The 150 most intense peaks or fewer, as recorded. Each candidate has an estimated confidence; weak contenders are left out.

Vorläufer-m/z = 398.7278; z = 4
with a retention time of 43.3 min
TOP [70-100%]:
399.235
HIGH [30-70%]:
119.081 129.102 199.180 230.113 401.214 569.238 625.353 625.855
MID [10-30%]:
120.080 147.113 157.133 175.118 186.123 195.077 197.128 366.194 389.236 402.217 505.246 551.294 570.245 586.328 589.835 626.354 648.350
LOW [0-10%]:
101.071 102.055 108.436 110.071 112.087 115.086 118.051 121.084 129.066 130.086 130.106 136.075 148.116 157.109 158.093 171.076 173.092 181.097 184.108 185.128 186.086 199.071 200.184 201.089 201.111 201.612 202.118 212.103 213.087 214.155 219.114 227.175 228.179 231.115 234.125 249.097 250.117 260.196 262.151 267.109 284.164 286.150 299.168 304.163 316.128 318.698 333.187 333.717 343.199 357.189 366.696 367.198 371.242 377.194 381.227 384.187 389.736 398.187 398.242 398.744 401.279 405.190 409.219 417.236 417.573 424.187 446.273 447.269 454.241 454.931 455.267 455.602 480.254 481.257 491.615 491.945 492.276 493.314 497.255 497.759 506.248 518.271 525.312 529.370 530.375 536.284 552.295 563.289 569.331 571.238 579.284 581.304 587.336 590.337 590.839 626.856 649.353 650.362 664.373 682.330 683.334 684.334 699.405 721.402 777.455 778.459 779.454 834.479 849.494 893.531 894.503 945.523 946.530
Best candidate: TQIAERPPLGKPER - 99%
Modifications: none; Theoretical neutral mass: 1590.8842 Da; Cleavages seen: 10 of 13
Fragment assignments: 401.214 -> y3 | 625.353 -> y11²⁺ | 230.113 -> b2 | 625.855 -> y11²⁺ isotope | 586.328 -> y5 | 175.118 -> y1 | 626.354 -> y11²⁺ 2nd isotope | 589.835 -> y10²⁺ | 402.217 -> y3 isotope | 212.103 -> b2-H2O | 590.337 -> y10²⁺ isotope | 101.071 -> imm Q | 201.111 -> y3²⁺ | 102.055 -> imm E | 447.269 -> y8²⁺ | 231.115 -> b2 isotope | 357.189 -> internal AER | 112.087 -> imm R-NH3 | 202.118 -> a2 | 417.573 -> y11³⁺ isotope | 525.312 -> y9²⁺ | 587.336 -> y5 isotope | 893.531 -> y8 | 699.405 -> y6 | 590.839 -> y10²⁺ 2nd isotope | 304.163 -> y2 | 343.199 -> b3 | 778.459 -> y7-H2O | 626.856 -> y11²⁺ 3rd isotope | 417.236 -> y11³⁺ | 286.150 -> y2-H2O | 384.187 -> y3-NH3 | 493.314 -> internal PPLGK | 454.241 -> internal AERP | 213.087 -> b2-NH3 | 158.093 -> y1-NH3 | 157.109 -> y1-H2O | 454.931 -> y12³⁺ | 201.612 -> y3²⁺ isotope
Another precursor seems to contribute: M(ox)PAAFSR (2+, m/z 398.19): 262.151 -> y2 | 409.219 -> y3 | 480.254 -> y4 | 551.294 -> y5 | 648.350 -> y6

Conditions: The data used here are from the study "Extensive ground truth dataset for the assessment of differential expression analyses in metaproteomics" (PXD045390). The protease here was trypsin. The measurements used Orbitrap Exploris 480 as the mass spectrometer and HCD for fragmentation.